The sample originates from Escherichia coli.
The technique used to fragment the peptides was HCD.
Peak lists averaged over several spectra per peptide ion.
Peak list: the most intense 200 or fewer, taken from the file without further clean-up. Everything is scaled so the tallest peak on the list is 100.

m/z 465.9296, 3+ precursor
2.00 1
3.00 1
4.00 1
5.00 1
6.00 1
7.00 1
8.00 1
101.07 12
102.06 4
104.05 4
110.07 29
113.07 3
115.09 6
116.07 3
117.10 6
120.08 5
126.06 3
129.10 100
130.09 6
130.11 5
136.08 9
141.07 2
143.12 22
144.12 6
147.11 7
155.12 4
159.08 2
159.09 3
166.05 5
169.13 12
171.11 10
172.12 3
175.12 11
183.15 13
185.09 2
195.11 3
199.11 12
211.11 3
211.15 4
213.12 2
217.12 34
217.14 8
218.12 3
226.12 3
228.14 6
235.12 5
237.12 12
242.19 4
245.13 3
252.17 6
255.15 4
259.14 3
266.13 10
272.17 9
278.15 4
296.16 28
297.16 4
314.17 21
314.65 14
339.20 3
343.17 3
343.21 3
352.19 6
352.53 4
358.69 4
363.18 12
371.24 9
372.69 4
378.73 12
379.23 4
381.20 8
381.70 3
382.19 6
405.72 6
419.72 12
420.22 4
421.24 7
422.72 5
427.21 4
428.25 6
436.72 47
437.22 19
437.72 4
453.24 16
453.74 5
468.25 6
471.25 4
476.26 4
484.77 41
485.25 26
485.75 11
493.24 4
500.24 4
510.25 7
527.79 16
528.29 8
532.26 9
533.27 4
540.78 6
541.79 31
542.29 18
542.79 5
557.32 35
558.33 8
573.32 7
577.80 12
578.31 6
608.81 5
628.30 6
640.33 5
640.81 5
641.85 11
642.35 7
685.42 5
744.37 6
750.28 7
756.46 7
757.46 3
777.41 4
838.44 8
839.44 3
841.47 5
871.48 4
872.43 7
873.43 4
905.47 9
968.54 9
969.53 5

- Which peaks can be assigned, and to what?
  imm W 159.09; y1 175.12; b2 242.19; y2-NH3 255.15; y2 272.17; y5(2+) 343.21; y3 371.24; y6(2+) 378.73; y6(2+) isotope 379.23; b4 428.25; y8-NH3(2+) 476.26; y8(2+) 484.77; y4 557.32; y4 isotope 558.33; y10(2+) 577.80; y10(2+) isotope 578.31; b6 640.33; y11(2+) 641.85; y11(2+) isotope 642.35; y5 685.42; y6 756.46; y6 isotope 757.46; y7 871.48; y8 968.54; y8 isotope 969.53

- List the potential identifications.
  #1 IKADPDAKWVPR [99%]

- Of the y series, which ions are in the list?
  y1, y2, y3, y4, y5, y6, y7, y8, y10 and y11.

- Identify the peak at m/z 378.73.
  You are looking at y6(2+) at m/z 378.73, which corresponds to the last 6 residues (AKWVPR), charge 2+.